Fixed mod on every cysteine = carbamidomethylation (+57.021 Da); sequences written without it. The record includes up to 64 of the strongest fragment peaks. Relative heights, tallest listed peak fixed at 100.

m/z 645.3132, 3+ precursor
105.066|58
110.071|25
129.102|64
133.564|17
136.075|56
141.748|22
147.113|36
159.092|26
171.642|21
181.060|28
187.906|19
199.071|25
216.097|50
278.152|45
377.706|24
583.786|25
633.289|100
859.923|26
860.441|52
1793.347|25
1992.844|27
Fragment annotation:
147.113 → y1 +K
278.152 → y2 +M
633.289 → y5 +PEE
860.441 → y7 +KV
859.923 → y14^2
216.097 → b2 +SQ
129.102 → y1-H2O
199.071 → b2-NH3
First choice: SQDCLEELVKVPEEMK
How sure: 90%
Modifications: only the fixed ones; Chemical formula: C81H136N20O30S2; Error: +0.3 ppm; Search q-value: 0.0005; Source protein: GHMP kinase N-terminal domain-containing protein (H312_03433, A0A059EWR6); Location: 226-241; Neutral mass: 1932.918 Da; Order not shown by the fragments: S1-Q2, D3-V9, K10-V11, P12-E14

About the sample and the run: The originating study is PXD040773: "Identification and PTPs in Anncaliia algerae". The sample comes from Anncaliia algerae. The sample: material: purified polar tubes from germinated spores; extract: sequential extract: 2.5% SDS, then 2.5% SDS with 100 mM DTT. Proteins were cut into peptides with trypsin. The mass spectrometer used was Q Exactive HF, with HCD as the fragmentation method.